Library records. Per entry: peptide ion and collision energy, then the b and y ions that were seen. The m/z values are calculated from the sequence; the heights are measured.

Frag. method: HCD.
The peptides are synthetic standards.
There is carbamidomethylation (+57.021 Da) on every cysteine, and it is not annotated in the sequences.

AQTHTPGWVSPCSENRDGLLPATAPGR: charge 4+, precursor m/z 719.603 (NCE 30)
175.119 7 y1
200.103 4 b2
329.193 13 y3
335.188 68 y7^2+
391.730 5 y8^2+
400.230 10 y4
438.210 6 b4
440.209 14 b8^2+
489.743 5 b9^2+
501.278 33 y5
533.259 8 b10^2+
539.257 29 b5
572.315 21 y6
604.300 13 y17^3+
633.311 2 y18^3+
669.368 100 y7
693.331 8 b7
777.405 7 y15^2+
857.420 10 y16^2+
879.411 22 b8
905.947 68 y17^2+
949.463 30 y18^2+
952.557 12 y10
962.424 6 b17^2+
978.479 14 b9
990.935 6 b18^2+
998.997 4 y19^2+
1047.477 22 b19^2+
1065.511 10 b10
1104.019 11 b20^2+

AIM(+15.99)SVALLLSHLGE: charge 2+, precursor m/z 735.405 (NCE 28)
148.060 6 y1
185.128 18 b2
205.082 7 y2
318.166 7 y3
332.164 48 b3
419.196 19 b4
455.225 24 y4
518.264 16 b5
542.257 39 y5
569.827 3 y11^2+
576.826 3 b11^2+
589.301 18 b6
643.345 14 y12^2+
655.341 39 y6
661.879 1 b13^2+
699.887 3 y13^2+
702.385 14 b7
768.425 34 y7
815.470 11 b8
881.509 33 y8
928.554 4 b9
952.546 100 y9
1015.586 2 b10
1051.615 13 y10
1138.647 33 y11
1152.645 2 b11
1265.729 2 b12
1285.682 12 y12
1322.750 2 b13

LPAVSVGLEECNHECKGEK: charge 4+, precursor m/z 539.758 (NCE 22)
211.144 7 b2
381.250 3 b4
468.282 17 b5
473.859 10 y11^3+
511.554 10 y12^3+
530.561 33 y13^3+
567.350 7 b6
581.242 13 y9^2+
592.594 7 y15^3+
624.372 47 b7
625.617 3 y16^3+
645.764 43 y10^2+
649.296 13 y17^3+
681.647 43 y18^3+
710.285 100 y11^2+
737.456 7 b8
766.827 10 y12^2+
795.338 43 y13^2+
888.388 13 y15^2+

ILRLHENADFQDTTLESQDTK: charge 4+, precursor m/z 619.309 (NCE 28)
147.113 6 y1
227.175 3 b2
248.160 24 y2
317.213 2 b5^2+
354.861 2 b9^3+
363.187 8 y3
381.735 3 b6^2+
383.277 3 b3
410.706 6 y7^2+
438.756 8 b7^2+
446.570 3 b11^3+
461.230 3 y8^2+
474.275 5 b8^2+
484.913 3 b12^3+
491.246 8 y4
496.361 3 b4
518.595 6 b13^3+
531.788 66 b9^2+
578.278 60 y5
605.322 37 b10^2+
633.419 13 b5
669.352 40 b11^2+
707.321 100 y6
726.865 77 b12^2+
762.462 5 b6
777.389 18 b13^2+
820.405 65 y7
827.913 15 b14^2+
884.455 3 b15^2+
921.452 34 y8
947.542 5 b8
1022.500 5 y9
1062.569 10 b9
1137.527 3 y10
1209.637 5 b10

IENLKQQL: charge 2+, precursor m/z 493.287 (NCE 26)
132.102 22 y1
243.134 74 b2
357.177 16 b3
372.224 8 y6^2+
427.740 7 b7^2+
470.261 8 b4
516.314 20 y4
629.398 12 y5
726.414 37 b6
743.441 100 y6
854.473 21 b7
872.484 41 y7

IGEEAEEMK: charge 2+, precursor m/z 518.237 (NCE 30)
147.113 7 y1
171.113 16 b2
278.153 9 y2
300.155 5 b3
407.196 6 y3
429.198 2 b4
500.235 1 b5
536.238 6 y4
607.276 16 y5
736.318 17 y6
865.361 19 y7
922.382 100 y8

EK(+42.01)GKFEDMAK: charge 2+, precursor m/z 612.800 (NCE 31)
147.113 62 y1
218.150 45 y2
300.155 25 b2
349.190 44 y3
357.177 7 b3
434.715 2 y7^2+
438.709 2 b7^2+
463.226 7 y8^2+
464.217 21 y4
539.747 2 b9^2+
548.279 42 y9^2+
593.260 19 y5
632.340 7 b5
740.328 57 y6
761.383 5 b6
868.423 13 y7
876.410 15 b7
925.445 100 y8
1007.450 4 b8
1078.487 11 b9